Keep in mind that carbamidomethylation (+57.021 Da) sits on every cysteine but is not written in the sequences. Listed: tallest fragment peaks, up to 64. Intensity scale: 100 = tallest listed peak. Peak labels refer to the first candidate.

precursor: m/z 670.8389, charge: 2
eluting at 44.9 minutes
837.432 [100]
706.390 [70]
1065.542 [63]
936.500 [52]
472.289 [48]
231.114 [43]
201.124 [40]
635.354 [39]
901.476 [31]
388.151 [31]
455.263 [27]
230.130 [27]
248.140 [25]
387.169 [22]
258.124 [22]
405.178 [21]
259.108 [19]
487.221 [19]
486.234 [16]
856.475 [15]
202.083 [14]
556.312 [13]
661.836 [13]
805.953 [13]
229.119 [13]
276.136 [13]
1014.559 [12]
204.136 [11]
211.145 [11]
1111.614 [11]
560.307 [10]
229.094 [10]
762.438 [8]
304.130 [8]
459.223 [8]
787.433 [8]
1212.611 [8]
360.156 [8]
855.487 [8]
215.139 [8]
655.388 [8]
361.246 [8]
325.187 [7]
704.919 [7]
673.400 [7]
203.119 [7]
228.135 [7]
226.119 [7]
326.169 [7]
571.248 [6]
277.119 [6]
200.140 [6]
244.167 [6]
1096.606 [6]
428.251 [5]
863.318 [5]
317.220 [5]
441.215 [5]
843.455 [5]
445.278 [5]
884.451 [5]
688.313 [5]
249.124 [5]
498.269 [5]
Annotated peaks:
837.432 y7
706.390 y6
1065.542 y9
936.500 y8
472.289 y4
201.124 internal SL
635.354 y5
388.151 b3-NH3
455.263 y4-NH3
248.140 a2
387.169 b3-H2O
258.124 b2-H2O
405.178 b3
259.108 b2-NH3
487.221 b4-NH3
486.234 b4-H2O
661.836 prec-H2O(2+)
229.119 internal EV
276.136 b2
1212.611 y10
277.119 internal FE
688.313 b6-H2O
249.124 internal FE-CO
Shortlist: {"QFEVMAYPSLR": 0.99}
Chemical formula: C61H93N15O17S
Theoretical neutral mass: 1339.6595 Da
Error: +2.8 ppm
Matched intensity: 62%
Cleavages seen: 7 of 10
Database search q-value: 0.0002
Protein match: Sulfhydryl oxidase (LOC113521597, A0ABM3MMB4)
Location: 110-120
Protein's organism: Galleria mellonella
Measured neutral mass: 1339.663 Da
Residues the ladder does not order: P8-R11

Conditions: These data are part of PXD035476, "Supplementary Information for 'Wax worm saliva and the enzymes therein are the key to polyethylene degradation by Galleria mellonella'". Sampled organism(s): Galleria mellonella. Sample conditions: material: saliva; time: larva; medium: beeswax. Proteolysis: trypsin. Which instrument? Q Exactive HF.